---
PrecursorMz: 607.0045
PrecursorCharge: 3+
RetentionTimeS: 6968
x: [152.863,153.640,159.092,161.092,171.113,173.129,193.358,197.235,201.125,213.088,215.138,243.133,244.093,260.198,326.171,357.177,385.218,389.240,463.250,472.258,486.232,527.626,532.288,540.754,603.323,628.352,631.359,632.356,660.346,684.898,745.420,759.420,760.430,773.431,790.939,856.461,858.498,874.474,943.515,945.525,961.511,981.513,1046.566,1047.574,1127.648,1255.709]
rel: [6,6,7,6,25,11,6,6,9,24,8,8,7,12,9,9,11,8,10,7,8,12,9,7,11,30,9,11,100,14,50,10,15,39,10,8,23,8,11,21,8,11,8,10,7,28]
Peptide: RIDFAGLTSLNELEIK
Probability correct: 0.99
Mods: none
Monoisotopic mass: 1817.9887 Da
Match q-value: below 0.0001
Species: Mus musculus
Fragment ions: 171.113: internal-GL | 173.129: internal-SL-CO | 201.125: internal-SL | 215.138: internal-LT | 243.133: internal-EL | 244.093: internal-NE | 260.198: y2 | 357.177: internal-LNE | 385.218: b3 | 389.240: y3 | 472.258: b9-H2O++ | 532.288: b4 | 603.323: b5 | 631.359: y5 | 632.356: a6 | 660.346: b6 | 745.420: y6 | 773.431: b7 | 856.461: b8-H2O | 858.498: y7 | 874.474: b8 | 943.515: b9-H2O | 945.525: y8 | 961.511: b9 | 1046.566: y9 | 1047.574: y9 isotope

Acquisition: Sampled organism(s): Mus musculus. Digestion protease: trypsin. Acquisition: HCD on Orbitrap Exploris 480.